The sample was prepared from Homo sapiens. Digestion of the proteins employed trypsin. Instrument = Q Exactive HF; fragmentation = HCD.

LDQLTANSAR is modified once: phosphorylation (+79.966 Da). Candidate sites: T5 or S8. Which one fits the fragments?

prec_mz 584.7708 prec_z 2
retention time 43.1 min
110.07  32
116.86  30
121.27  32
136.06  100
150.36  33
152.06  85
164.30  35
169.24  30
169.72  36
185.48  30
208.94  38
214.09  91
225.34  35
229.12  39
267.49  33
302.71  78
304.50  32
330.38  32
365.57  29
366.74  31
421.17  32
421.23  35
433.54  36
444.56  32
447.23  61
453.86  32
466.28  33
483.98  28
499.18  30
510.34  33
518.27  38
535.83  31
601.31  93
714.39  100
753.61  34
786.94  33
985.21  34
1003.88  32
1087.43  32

T5 carries the modification: LDQLT[+79.9663]ANSAR. Ion(s) y4 at 447.23 and y5 at 518.27: match for T5, no match for S8.

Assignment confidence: 99%
Fragment assignments: 229.12 = b2, 447.23 = y4, 518.27 = y5, 601.31 = y6-H3PO4, 714.39 = y7-H3PO4